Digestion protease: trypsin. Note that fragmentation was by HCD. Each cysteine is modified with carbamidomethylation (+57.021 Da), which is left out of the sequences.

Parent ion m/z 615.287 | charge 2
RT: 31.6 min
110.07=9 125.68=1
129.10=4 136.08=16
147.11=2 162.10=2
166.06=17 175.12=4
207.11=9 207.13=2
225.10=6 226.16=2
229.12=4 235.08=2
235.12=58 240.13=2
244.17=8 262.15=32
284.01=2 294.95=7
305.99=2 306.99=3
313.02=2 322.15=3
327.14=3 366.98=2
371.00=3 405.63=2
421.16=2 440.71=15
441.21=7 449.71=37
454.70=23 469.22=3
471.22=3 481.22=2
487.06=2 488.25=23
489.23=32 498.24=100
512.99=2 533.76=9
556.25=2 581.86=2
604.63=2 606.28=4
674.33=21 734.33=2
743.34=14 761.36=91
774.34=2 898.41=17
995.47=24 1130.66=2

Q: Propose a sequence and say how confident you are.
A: YAPHSWPESR, 99%

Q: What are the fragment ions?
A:
  110.07 immonium H
  136.08 immonium Y
  175.12 y(1)+
  207.11 a(2)+
  225.10 internal HS
  235.12 internal PH
  262.15 y(2)+
  322.15 internal PHS
  440.71 y(7)-H2O++
  449.71 y(7)++
  469.22 b(4)+
  471.22 y(4)-NH3+
  488.25 y(4)+
  489.23 y(8)-H2O++
  498.24 y(8)++
  533.76 y(9)++
  556.25 b(5)+
  606.28 precursor-H2O++
  674.33 y(5)+
  743.34 y(6)-H2O+
  761.36 y(6)+
  898.41 y(7)+
  995.47 y(8)+